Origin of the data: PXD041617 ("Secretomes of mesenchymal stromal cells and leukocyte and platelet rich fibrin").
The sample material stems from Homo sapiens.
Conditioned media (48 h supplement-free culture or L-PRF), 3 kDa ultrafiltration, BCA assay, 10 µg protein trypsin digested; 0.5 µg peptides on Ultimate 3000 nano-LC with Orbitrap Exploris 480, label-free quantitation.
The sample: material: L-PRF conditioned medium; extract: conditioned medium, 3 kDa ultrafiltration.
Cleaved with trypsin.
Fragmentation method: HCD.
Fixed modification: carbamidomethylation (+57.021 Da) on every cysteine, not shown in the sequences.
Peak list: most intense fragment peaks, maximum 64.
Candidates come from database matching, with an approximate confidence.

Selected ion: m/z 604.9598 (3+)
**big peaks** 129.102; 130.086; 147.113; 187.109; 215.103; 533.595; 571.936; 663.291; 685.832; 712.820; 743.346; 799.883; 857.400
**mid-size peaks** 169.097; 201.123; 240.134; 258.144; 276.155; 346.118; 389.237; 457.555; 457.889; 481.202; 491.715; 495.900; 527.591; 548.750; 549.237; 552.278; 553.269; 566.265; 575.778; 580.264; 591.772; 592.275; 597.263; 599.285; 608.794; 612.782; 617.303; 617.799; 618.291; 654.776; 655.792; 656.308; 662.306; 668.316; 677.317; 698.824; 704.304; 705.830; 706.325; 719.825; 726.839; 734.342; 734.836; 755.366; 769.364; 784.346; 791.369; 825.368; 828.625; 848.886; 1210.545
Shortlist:
- VDLDHQRQSACNLEK - almost certain
Intensity explained: 69%
Backbone bonds with an ion: 12 of 14
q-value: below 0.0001
Protein: Myosin-9 (MYH9, P35579)
Species: Homo sapiens
Neutral mass: 1811.858 Da
Peptide ends: one end was not made by the enzyme
Peak labels: y1-H2O at 129.102, y1-NH3 at 130.086, y1 at 147.113, a2 at 187.109, b2 at 215.103, y2-H2O at 258.144, y2 at 276.155, internal ACN at 346.118, y3 at 389.237, internal DLDH at 481.202, y12 3+ at 495.900, y13 3+ at 533.595, a5 at 552.278, y9 2+ at 553.269, y14 3+ at 571.936, b10 2+ at 575.778, b5 at 580.264, p-NH3 3+ at 599.285, y10-NH3 2+ at 608.794, y10 2+ at 617.303, y10 2+ isotope at 617.799, b11 2+ at 655.792, y11-NH3 2+ at 677.317, y11 2+ at 685.832, b12-NH3 2+ at 704.304, b12 2+ at 712.820, y6 at 734.342, y12-NH3 2+ at 734.836, y12 2+ at 743.346, b13 2+ at 769.364, y13-NH3 2+ at 791.369, y13 2+ at 799.883, b14-NH3 2+ at 825.368, y14-NH3 2+ at 848.886, y14 2+ at 857.400